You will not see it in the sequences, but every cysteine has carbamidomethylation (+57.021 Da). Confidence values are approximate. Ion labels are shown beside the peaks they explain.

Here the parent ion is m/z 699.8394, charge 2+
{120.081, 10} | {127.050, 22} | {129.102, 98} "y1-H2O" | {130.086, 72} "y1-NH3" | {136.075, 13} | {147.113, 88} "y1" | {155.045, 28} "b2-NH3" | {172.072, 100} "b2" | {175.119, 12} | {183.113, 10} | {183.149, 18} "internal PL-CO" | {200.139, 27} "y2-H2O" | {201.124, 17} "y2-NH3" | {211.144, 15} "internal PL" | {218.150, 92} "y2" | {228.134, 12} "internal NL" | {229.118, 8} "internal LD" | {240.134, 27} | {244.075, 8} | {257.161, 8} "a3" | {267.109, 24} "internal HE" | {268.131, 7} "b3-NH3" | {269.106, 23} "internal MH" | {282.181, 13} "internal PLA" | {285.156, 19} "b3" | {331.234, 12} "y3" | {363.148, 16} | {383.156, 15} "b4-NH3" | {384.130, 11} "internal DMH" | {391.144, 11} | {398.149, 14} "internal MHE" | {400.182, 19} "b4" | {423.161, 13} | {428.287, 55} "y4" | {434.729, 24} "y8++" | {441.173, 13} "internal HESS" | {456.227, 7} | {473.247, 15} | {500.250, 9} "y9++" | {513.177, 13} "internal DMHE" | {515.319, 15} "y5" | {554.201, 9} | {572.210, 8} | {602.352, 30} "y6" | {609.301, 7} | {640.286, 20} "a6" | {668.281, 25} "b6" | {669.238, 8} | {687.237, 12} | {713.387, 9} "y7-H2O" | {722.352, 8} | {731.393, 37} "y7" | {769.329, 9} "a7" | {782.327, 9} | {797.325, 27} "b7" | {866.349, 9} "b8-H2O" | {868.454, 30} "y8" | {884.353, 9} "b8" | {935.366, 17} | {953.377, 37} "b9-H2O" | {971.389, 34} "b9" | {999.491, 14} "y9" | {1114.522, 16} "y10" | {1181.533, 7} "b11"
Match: GNLDMHESSPLAK
Confidence: very high, 99%
Mods: none | Theoretical neutral mass: 1397.6609 Da | Intensity explained: 83% | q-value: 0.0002 | Organism: Treponema denticola | Observed mass: 1397.664 Da | Order taken from the database: G1-N2

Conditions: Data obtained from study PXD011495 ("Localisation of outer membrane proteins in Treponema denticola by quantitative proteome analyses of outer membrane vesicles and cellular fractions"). Species sampled: Treponema denticola ATCC 35405. Peptides were generated by digestion with trypsin. Mass spectrometer: Q Exactive.